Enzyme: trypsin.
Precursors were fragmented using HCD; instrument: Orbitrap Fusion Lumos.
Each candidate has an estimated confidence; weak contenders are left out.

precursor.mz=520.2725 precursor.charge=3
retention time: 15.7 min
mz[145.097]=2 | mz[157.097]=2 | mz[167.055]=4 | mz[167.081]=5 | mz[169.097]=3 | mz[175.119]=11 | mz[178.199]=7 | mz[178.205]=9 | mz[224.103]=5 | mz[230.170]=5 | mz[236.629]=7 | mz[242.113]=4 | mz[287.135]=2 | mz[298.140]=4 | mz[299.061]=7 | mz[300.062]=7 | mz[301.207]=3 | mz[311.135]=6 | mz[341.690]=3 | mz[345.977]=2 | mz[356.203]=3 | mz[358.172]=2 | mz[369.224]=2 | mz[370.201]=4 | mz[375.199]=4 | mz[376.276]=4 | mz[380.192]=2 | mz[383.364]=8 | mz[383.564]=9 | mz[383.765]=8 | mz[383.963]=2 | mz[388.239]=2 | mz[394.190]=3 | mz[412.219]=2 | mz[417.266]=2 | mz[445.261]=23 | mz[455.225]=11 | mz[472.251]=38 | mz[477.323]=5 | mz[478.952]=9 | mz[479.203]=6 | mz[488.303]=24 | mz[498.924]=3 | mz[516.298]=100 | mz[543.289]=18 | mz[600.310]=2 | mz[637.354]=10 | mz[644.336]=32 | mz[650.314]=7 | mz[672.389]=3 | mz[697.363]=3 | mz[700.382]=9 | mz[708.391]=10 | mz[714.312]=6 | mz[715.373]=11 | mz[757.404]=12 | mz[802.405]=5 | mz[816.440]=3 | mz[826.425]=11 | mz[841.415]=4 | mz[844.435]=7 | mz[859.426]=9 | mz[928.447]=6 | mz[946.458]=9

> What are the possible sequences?
(tmt)-ASGAPSGSATAPAER (prob. 99%)

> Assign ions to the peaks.
516.298 is b4, 472.251 is y4, 644.336 is y6, 488.303 is a4, 445.261 is b3, 543.289 is y5, 757.404 is b7, 826.425 is b8-18, 455.225 is y4-17, 175.119 is y1, 715.373 is y7, 946.458 is y10, 700.382 is b6, 859.426 is y9, 236.629 is y4(2+), 844.435 is b8, 928.447 is y10-18, 802.405 is y8, 224.103 is int PSG-18, 230.170 is intact tag, 298.140 is int PAE, 242.113 is int PSG, 375.199 is y3, 841.415 is y9-18, 697.363 is y7-18, 169.097 is int AP, 672.389 is a6, 301.207 is b1, 816.440 is a8, 287.135 is y2-17, 417.266 is a3, 388.239 is b2, 358.172 is y3-17